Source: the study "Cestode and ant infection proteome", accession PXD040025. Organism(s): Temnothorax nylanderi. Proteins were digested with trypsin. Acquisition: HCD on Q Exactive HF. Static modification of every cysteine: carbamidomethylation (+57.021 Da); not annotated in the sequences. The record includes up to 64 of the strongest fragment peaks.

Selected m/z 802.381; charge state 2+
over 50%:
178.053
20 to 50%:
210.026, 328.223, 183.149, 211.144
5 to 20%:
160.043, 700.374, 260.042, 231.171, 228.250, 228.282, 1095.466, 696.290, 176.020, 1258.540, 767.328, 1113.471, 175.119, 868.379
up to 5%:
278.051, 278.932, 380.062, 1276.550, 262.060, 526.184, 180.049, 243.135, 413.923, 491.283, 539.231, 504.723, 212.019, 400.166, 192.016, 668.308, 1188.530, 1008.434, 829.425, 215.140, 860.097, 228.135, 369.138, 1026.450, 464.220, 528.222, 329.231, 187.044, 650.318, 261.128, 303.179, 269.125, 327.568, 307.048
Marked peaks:
ion	m/z
y2	231.171
y3	328.223
y4	491.283
b4	526.184
b6	696.290
b7	767.328
b8	868.379
b10	1026.450
b11	1113.471
b12	1276.550
b10-H2O	1008.434
b10-H2O 2+	504.723
b11-H2O	1095.466
b12-H2O	1258.540
First choice: NNHCGIATSASYPLV - 0.99
Mods: only the fixed ones
Chemical formula: C68H106N20O23S
Theoretical neutral mass: 1602.7460 Da
Intensity explained: 22%
Backbone bonds with an ion: 8 of 14
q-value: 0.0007
Observed mass: 1602.747 Da
Order not shown by the fragments: N1-C4, G5-I6, S9-A10, L14-V15